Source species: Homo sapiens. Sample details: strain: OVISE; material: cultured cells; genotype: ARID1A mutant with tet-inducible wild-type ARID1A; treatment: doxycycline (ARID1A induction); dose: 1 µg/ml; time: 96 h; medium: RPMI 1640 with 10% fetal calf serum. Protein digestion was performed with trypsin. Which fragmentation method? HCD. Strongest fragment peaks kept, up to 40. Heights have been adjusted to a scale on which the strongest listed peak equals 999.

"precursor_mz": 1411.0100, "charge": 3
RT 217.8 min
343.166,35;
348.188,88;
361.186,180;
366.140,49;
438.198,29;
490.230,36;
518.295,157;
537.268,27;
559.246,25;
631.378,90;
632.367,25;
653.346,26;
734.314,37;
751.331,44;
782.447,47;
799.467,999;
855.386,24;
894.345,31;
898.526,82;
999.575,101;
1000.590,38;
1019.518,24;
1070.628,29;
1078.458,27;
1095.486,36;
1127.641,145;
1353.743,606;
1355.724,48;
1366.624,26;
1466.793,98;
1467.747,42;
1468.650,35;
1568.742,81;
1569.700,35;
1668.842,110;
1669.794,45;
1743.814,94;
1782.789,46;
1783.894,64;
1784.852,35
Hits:
- NFVENFC(+57.02)AITGQSLN(+0.98)HVLC(+57.02)NQDSDLPEGATVPALGLSNK, outside chance, 25%
- NFVENFC(+57.02)AITGQSLNHVLC(+57.02)N(+0.98)QDSDLPEGATVPALGLSNK, outside chance, 20%
- NFVENFC(+57.02)AITGQSLNHVLC(+57.02)NQ(+0.98)DSDLPEGATVPALGLSNK, outside chance, 20%
- NFVENFC(+57.02)AITGQSLNHVLC(+57.02)NQDSDLPEGATVPALGLSNK with an M+1 precursor, outside chance, 15%
Organism: Homo sapiens | Measured neutral mass: 4230.008 Da
Ion assignments for the leading candidate: 348.188 = y3; 361.186 = b3; 490.230 = b4; 518.295 = y5; 631.378 = y6; 734.314 = b6-17; 751.331 = b6; 782.447 = y8-17; 799.467 = y8; 894.345 = b7-17; 898.526 = y9; 999.575 = y10; 1070.628 = y11; 1078.458 = b9-17; 1095.486 = b9; 1127.641 = y12; 1353.743 = y14; 1466.793 = y15; 1468.650 = b13; 1568.742 = y30^2; 1783.894 = y18